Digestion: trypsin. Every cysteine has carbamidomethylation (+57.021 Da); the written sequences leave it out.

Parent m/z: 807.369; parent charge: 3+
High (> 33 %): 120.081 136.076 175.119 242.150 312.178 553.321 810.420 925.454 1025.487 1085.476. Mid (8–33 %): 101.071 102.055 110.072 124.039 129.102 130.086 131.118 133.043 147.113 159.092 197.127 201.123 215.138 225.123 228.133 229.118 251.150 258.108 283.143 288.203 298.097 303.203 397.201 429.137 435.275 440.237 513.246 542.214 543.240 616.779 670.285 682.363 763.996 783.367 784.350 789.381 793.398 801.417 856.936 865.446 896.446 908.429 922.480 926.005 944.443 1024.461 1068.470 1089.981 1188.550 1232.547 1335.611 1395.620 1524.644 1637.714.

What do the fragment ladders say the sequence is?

Given a precursor m/z of 807.369 and a charge of 3+, the neutral mass equals 2419.085 Da.

y-ion series, C-terminus onward, starting at 19.018 (water plus a proton):
y1 175.119: +156.101 = R
y2 312.178: +137.059 = H
y3 440.237: +128.059 = Q
y4 553.321: +113.084 = L/I
y5 682.363: +129.042 = E
y6 810.420: +128.057 = Q
y7 925.454: +115.034 = D
y8 1085.476: +160.022 = C(+57.02)
y9 1232.547: +147.071 = F
y10 1395.620: +163.073 = Y
y11 1524.644: +129.024 = E
y12 1637.714: +113.070 = L/I
Last y ion to whole peptide (MH+): 782.38 = an unresolved gap

b ions: N-terminus first, starting mass one proton (1.007):
b2 242.150: +241.143 = possibly L/I + Q (order not shown)
b? 670.285: +428.135 = an unresolved gap
b? 783.367: +113.082 = L/I
b? 896.446: +113.079 = L/I
b? 1025.487: +129.041 = E
b? 1188.550: +163.063 = Y
b? 1335.611: +147.061 = F

The steps fix <241.143><428.135>LLEYFCDQELQHR, where a mass stands for residues that they leave open. Mass does not tell L from I, so L stands for either.

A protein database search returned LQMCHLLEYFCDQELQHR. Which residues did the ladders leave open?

241.143 Da is LQ, whose residues add up to 241.143.
428.135 Da is MC[+57.0215]H, whose residues add up to 428.130.
The peptide's calculated mass is 2419.087 Da.

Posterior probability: 0.99
Fragment ions: 175.119: y1+; 312.178: y2+; 440.237: y3+; 553.321: y4+; 682.363: y5+; 810.420: y6+; 925.454: y7+; 1085.476: y8+; 543.240: y8++; 1232.547: y9+; 616.779: y9++; 1395.620: y10+; 1524.644: y11+; 1637.714: y12+; 944.443: y14++; 1024.461: y15++; 1089.981: y16++; 242.150: b2+; 670.285: b5+; 783.367: b6+; 896.446: b7+; 1025.487: b8+; 513.246: b8++; 1188.550: b9+; 1335.611: b10+; 793.398: y6-NH3+; 397.201: y6-NH3++; 908.429: y7-NH3+; 1068.470: y8-NH3+; 225.123: b2-NH3+; 251.150: int HL; 258.108: int QE; 298.097: int CH; 429.137: int MCH; 101.071: Imm-Q; 102.055: Imm-E; 110.072: Imm-H; 120.081: Imm-F; 133.043: Imm-C(cam); 136.076: Imm-Y